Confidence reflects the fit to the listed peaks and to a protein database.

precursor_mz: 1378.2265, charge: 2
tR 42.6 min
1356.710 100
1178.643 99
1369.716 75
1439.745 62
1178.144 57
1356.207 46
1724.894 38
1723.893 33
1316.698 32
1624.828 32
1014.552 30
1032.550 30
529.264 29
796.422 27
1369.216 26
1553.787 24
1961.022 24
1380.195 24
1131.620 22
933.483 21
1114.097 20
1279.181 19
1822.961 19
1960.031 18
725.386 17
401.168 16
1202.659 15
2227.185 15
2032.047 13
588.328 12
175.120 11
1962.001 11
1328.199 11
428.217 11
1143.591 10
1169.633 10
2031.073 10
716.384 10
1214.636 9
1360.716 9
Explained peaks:
m/z 175.120: y1 +R
m/z 588.328: y4 +WLN
m/z 716.384: y5 +Q
m/z 1014.552: y8 +GQL
m/z 1143.591: y9 +E
m/z 1214.636: y10 +A
m/z 1439.745: y12 +PQ
m/z 1553.787: y13 +N
m/z 1624.828: y14 +A
m/z 1723.893: y15 +V
m/z 1822.961: y16 +V
m/z 1960.031: y17 +H
m/z 2031.073: y18 +A
m/z 2227.185: y20 +PV
m/z 1114.097: y20^2
m/z 1178.144: y21^2 +K
m/z 1279.181: y23^2 +SD
m/z 401.168: b4
m/z 529.264: b5 +K
m/z 725.386: b7 +PV
m/z 796.422: b8 +A
m/z 933.483: b9 +H
m/z 1032.550: b10 +V
m/z 1131.620: b11 +V
m/z 1202.659: b12 +A
m/z 1316.698: b13 +N
m/z 1169.633: y21-NH3^2
m/z 1369.216: parent-H2O^2
m/z 1369.716: parent-NH3^2
m/z 428.217: PSDK internal
m/z 1178.643: y21^2 M+1
m/z 1724.894: y15 M+1
m/z 1961.022: y17 M+1
Likeliest peptide: TPSDKPVAHVVANPQAEGQLQWLNR (high, 99%)
Molecular formula: C121H191N37O37; Bond coverage: 16 of 24; Source protein: Tumor necrosis factor (TNF, P01375); Location: 83-107; Organism: Homo sapiens; Order not fixed by the main ion series: T1-P2, S3-D4, P6-V7, P14-Q15, G18-L20, W22-N24

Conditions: The sample under study is from Homo sapiens. Proteins were digested with trypsin. Dissociation method: HCD.